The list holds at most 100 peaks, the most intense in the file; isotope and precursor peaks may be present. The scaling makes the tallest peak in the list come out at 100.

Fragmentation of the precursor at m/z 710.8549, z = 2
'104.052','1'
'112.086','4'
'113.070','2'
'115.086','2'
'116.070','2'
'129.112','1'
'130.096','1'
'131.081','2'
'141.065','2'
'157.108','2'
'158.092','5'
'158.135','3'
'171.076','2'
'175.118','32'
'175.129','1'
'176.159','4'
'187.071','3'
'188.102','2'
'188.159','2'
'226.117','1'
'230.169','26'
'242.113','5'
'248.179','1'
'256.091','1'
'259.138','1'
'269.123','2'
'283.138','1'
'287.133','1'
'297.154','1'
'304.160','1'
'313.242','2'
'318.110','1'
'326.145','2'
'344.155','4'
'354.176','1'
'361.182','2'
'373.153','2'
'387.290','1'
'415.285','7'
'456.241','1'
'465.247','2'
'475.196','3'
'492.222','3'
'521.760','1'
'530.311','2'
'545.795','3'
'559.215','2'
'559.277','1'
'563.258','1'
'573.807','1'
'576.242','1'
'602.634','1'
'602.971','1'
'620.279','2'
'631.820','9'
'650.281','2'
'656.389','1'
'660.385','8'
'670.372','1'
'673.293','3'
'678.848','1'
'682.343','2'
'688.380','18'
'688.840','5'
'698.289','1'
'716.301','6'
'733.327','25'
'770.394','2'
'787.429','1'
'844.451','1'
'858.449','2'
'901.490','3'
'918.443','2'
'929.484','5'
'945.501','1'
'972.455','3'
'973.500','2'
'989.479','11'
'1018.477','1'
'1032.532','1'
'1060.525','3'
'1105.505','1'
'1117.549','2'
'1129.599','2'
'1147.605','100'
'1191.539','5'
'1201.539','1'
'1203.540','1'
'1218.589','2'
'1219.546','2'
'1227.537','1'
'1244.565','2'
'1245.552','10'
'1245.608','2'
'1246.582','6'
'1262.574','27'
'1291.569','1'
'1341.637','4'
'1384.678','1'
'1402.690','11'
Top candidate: GTDGK(tmt)P(ox)GAMGER, 99%
Modifications: a TMT 6/10/11-plex tag on K5 and oxidation on P6
Elemental formula: C54[13C]4H98N17[15N]O21S
Monoisotopic mass: 1419.6979 Da
Precursor error: -1.9 ppm
Intensity explained: 70%
Protein: Uncharacterized protein (NEMVEDRAFT_v1g204742, A7S046)
Protein positions: 630-641
Species: Nematostella vectensis
Observed mass: 1419.695 Da
Stretches of unproven order: none
Labelled peaks:
y1	175.12
y2	304.16
y3	361.18
y4	492.22
y5	563.26
y6	620.28
y7	733.33
y8(2+)	545.80
y9	1147.61
y10(2+)	631.82
y11(2+)	682.34
b5	688.38
b7	858.45
b8	929.48
b8(2+)	465.25
b9	1060.53
b10	1117.55
b10(2+)	559.28
b11	1246.58
y1-H2O	157.11
y1-NH3	158.09
y2-NH3	287.13
y3-NH3	344.16
y4-NH3	475.20
y7-NH3	716.30
y9-H2O	1129.60
y10-NH3	1245.61
b2-H2O	141.07
b3-H2O	256.09
b5-H2O	670.37
b8-H2O(2+)	456.24
b9-H2O(2+)	521.76
a5	660.39
a8	901.49
a9	1032.53
a11	1218.59
int. P(ox)G	171.08
int. GE	187.07
int. P(ox)GA	242.11
int. MGE	318.11
int. P(ox)GAM	373.15
int. GK(tmt)-CO	387.29
int. GK(tmt)	415.29
int. DGK(tmt)	530.31
int. P(ox)GAMGE	559.22
immonium M	104.05
immonium R-NH3	112.09
immonium R	129.11
intact tag	230.17

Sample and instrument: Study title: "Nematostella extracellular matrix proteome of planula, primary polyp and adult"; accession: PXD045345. Species: Nematostella vectensis. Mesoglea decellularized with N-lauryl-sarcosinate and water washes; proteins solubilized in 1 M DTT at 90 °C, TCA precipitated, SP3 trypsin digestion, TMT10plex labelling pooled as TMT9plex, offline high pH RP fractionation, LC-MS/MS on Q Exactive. Conditions of this sample: material: decellularized mesoglea (extracellular matrix). The protein sample was treated with trypsin for digestion. Mass spectrometer: Q Exactive.